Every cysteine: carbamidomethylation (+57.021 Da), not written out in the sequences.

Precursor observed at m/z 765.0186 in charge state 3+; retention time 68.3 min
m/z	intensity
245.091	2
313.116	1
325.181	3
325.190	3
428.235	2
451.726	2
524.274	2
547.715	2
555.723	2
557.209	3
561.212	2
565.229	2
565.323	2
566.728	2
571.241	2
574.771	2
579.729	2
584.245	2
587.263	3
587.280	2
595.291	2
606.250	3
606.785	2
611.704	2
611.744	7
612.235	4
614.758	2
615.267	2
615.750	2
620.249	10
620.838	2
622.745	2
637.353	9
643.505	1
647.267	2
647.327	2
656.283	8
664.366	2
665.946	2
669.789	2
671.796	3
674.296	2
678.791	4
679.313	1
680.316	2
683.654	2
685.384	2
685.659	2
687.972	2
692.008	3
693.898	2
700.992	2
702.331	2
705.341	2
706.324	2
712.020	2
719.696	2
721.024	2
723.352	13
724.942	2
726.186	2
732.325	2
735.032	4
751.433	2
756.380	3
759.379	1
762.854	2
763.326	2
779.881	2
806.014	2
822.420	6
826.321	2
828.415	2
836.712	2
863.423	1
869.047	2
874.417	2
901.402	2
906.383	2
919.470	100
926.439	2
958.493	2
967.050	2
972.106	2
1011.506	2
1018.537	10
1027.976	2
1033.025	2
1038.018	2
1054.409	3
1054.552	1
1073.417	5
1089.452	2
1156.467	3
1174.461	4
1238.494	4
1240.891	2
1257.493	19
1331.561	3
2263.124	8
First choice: EDTFHVDDNTTVPVQMMSVK
Confidence: fairly confident
Other candidates: none
Formula: C97H153N25O35S2
Error: -2.7 ppm
Matched intensity: 47%
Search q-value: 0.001
Residues whose order the peaks leave open: E1-N9, M16-K20
What each peak is: 451.726 y8-NH3++ | 587.263 PVQMM internal | 595.291 y5 | 612.235 b5-H2O | 674.296 PVQMMS internal | 678.791 b12-H2O++ | 705.341 y6-H2O | 706.324 y6-NH3 | 723.352 y6 | 822.420 y7 | 919.470 y8 | 1018.537 y9 | 1073.417 b9 | 1174.461 b10 | 1257.493 b11-H2O

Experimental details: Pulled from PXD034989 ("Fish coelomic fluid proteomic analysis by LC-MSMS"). The digest was prepared with trypsin. Measurements were performed with timsTOF Pro as the instrument.